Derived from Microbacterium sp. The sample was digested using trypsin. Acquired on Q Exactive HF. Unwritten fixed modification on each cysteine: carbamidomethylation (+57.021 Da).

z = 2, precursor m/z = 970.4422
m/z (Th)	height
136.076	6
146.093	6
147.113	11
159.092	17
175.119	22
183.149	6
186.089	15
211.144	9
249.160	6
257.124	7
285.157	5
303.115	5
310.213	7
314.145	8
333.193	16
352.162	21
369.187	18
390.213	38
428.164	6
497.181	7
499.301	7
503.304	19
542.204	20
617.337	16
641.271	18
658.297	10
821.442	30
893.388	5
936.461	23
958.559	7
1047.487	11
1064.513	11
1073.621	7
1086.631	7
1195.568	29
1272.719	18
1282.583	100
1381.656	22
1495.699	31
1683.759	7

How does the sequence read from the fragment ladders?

Precursor (2+) at m/z 970.4422: neutral mass 1938.870 Da.

y series, read from the C-terminus, starting from water plus a proton (19.018):
y1 147.113: +128.095 = K
y2 333.193: +186.080 = W
y3 390.213: +57.020 = G
y4 503.304: +113.091 = L/I
y5 617.337: +114.033 = N
y7 821.442: +204.105 = tentatively F + G, order unknown
y8 936.461: +115.019 = D
y9 1064.513: +128.052 = Q
y10 1195.568: +131.055 = M
y11 1282.583: +87.015 = S
y12 1381.656: +99.073 = V
y13 1495.699: +114.043 = N
y15 1683.759: +188.060 = tentatively G + M, or S + T, order unknown
From the last y ion to the intact peptide (MH+): 256.12 = a mass that would fit Q + Q

The b-ion series, read from the N-terminus, with a start of 1.007 (one proton):
b 257.124: +256.117 = a mass that would fit Q + Q
b 314.145: +57.021 = G
b 658.297: +344.152 = an unresolved gap

Joining the ladders at b 314.145 and y 1495.699: 131.04 = M

That gives (256.117 Da)GMNVSMQD(204.105 Da)NLGWK; these steps do not settle the rest. I and L are not distinguished.

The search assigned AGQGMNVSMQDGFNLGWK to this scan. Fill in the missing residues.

AGQ weighs 256.117, for the gap of 256.117.
GF weighs 204.090, for the gap of 204.105.
The peptide's calculated mass is 1938.872 Da.

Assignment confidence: 0.99
Assigned peaks: y1 = 147.113, immonium W = 159.092, b3 = 257.124, int. NLG = 285.157, int. GMN = 303.115, b4 = 314.145, y2 = 333.193, y3 = 390.213, b5-NH3 = 428.164, y4 = 503.304, b6-NH3 = 542.204, y5 = 617.337, b7-NH3 = 641.271, b7 = 658.297, y7 = 821.442, y8 = 936.461, y9-NH3 = 1047.487, y9 = 1064.513, y10 = 1195.568, y11 = 1282.583, y12 = 1381.656, y13 = 1495.699, y15 = 1683.759